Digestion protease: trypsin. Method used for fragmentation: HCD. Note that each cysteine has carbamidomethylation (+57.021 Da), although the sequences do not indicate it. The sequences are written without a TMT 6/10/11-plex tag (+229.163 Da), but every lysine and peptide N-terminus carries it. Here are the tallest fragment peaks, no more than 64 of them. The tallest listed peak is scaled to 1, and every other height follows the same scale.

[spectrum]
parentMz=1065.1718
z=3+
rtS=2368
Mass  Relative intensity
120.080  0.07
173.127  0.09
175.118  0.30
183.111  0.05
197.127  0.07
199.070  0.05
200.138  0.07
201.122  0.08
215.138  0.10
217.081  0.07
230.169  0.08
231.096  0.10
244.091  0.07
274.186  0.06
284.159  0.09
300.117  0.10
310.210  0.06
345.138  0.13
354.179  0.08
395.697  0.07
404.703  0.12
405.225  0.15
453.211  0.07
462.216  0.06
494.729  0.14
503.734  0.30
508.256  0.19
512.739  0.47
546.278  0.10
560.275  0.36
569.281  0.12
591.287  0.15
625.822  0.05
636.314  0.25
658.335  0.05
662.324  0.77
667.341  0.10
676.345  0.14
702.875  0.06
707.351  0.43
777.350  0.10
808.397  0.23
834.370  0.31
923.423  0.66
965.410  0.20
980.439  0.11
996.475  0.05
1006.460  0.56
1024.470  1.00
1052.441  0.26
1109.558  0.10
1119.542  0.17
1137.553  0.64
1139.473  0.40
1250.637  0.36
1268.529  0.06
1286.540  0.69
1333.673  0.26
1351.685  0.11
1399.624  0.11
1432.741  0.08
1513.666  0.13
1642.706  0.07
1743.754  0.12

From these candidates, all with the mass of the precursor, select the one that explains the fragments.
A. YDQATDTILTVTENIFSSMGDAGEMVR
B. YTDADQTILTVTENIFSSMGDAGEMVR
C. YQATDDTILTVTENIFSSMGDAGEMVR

Answer: A
Matched b and y ion counts: 24 for A, 20 for B and 21 for C.

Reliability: 0.99
Peak annotations: 175.118 is y1+, 274.186 is y2+, 405.225 is y3+, 591.287 is y5+, 662.324 is y6+, 777.350 is y7+, 834.370 is y8+, 965.410 is y9+, 1052.441 is y10+, 1139.473 is y11+, 1286.540 is y12+, 1399.624 is y13+, 1513.666 is y14+, 1642.706 is y15+, 1743.754 is y16+, 508.256 is b2+, 636.314 is b3+, 707.351 is b4+, 808.397 is b5+, 923.423 is b6+, 1024.470 is b7+, 1137.553 is b8+, 1250.637 is b9+, 1351.685 is b10+, 1268.529 is y12-H2O+, 1006.460 is b7-H2O+, 1119.542 is b8-H2O+, 1333.673 is b10-H2O+, 1432.741 is b11-H2O+, 996.475 is a7+, 1109.558 is a8+, 173.127 is internal TV-CO, 183.111 is internal TV-H2O, 197.127 is internal TI-H2O, 199.070 is internal TD-H2O, 201.122 is internal TV, 215.138 is internal TI, 217.081 is internal TD, 231.096 is internal TE, 244.091 is internal DQ, 345.138 is internal TEN, 120.080 is F immonium, 230.169 is cleaved tag